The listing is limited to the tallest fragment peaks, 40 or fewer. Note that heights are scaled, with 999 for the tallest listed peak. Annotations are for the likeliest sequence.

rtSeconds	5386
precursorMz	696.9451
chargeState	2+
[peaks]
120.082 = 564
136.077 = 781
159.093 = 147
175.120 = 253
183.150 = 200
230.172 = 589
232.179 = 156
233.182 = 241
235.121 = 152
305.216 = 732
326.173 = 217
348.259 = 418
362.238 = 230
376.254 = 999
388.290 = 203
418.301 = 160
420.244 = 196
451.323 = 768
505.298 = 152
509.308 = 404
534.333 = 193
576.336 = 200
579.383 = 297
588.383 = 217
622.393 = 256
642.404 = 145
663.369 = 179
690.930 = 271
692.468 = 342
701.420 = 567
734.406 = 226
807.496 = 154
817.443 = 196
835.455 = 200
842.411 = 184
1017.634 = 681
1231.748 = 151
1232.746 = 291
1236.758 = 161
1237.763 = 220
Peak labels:
305.22 → whole tag
326.17 → int PLD
348.26 → a1
376.25 → b1
451.32 → y1
579.38 → y2
692.47 → y3
701.42 → b4
807.50 → y4
1017.63 → y6
Peptide matches:
1) [TMTpro]-APLDIQK[TMTpro], confident, 99%
Theoretical neutral mass: 1391.8633 Da | Cleavages seen: 5 of 6 | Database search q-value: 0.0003 | Species: Mus musculus | Observed mass: 1391.876 Da

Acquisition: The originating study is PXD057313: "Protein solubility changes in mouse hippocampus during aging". Sample: Mus musculus. Recorded for this sample: run type: fraction series; material: hippocampus; fraction: 1. The digestion used trypsin. For these measurements the instrument was Orbitrap Exploris 480 and fragmentation was done by HCD.